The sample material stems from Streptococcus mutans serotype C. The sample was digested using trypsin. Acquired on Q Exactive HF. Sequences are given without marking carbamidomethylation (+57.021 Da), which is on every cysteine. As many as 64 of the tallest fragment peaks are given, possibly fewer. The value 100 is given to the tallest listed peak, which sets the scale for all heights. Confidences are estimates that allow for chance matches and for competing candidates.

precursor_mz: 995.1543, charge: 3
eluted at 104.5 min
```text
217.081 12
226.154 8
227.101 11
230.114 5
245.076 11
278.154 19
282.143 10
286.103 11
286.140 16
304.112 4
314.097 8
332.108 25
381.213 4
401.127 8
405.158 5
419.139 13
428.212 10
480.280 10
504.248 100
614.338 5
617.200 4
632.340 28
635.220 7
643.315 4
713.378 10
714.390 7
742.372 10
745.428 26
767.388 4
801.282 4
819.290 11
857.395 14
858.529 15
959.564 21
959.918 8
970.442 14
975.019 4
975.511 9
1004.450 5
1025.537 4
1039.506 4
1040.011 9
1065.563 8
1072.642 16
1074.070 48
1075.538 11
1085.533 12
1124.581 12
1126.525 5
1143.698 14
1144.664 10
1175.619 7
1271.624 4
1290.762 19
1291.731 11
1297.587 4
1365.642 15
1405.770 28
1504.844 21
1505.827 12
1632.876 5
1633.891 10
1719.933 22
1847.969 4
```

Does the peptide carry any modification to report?
Nope.

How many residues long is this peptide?
Length: 27 residues.

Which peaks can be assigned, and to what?
int(ES) 217.081
int(KP) 226.154
int(PE) 227.101
int(TQ) 230.114
int(DE) 245.076
y2 278.154
a3 304.112
b3-H2O 314.097
b3 332.108
b4-H2O 401.127
int(SSET) 405.158
b4 419.139
int(PTTQ) 428.212
y8++ 480.280
y4 504.248
y5-H2O 614.338
b6-H2O 617.200
y5 632.340
b6 635.220
y6 745.428
b8-H2O 819.290
y8 959.564
y17++ 975.019
y18++ 1025.537
y19-NH3++ 1065.563
y9 1072.642
y19++ 1074.070
y20++ 1124.581
y10 1143.698
y11 1290.762
y12 1405.770
y13 1504.844
y14 1632.876
y15 1719.933
y16 1847.969

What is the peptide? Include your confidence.
SDESSETTPTTQSQVDFALTILKPEMK (0.99)

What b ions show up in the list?
b3, b4 and b6.